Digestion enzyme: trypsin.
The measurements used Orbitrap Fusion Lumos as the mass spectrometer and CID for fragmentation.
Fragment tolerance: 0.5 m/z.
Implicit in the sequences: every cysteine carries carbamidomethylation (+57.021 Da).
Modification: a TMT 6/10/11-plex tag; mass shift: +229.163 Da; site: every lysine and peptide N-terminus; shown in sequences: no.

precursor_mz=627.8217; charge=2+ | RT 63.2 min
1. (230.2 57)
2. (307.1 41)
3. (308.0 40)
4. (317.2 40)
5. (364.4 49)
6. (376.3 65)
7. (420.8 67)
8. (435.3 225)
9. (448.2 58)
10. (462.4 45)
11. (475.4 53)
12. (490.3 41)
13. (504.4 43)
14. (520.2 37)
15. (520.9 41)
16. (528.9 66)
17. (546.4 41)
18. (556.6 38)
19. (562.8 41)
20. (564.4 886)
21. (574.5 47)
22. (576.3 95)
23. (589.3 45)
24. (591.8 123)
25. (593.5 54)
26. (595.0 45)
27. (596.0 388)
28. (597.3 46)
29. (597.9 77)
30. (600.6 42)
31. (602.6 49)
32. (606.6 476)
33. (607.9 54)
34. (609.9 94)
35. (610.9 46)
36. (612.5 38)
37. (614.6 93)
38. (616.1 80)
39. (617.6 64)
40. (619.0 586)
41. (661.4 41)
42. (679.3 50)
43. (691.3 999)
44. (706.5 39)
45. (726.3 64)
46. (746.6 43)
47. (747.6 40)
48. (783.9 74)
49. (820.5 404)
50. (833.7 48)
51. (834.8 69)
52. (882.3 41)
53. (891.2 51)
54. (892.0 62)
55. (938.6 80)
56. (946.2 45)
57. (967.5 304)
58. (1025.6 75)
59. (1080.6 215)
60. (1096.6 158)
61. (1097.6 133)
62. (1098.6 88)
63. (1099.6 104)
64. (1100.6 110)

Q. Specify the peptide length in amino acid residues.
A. 8 residues long.

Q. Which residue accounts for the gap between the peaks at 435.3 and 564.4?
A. The gap equals 129.1 and corresponds to glutamate (E), which has a residue mass of 129.0.

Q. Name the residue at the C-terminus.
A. R (arginine).

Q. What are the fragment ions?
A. 317.2 = b1; 435.3 = y3; 448.2 = b2; 546.4 = y4-H2O; 564.4 = y4; 576.3 = b3; 619.0 = parent-H2O(2+); 661.4 = y5-H2O; 679.3 = y5; 691.3 = b4; 820.5 = b5; 938.6 = y7; 967.5 = b6; 1080.6 = b7

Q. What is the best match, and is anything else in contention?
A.
  SMQDEFIR | 0.99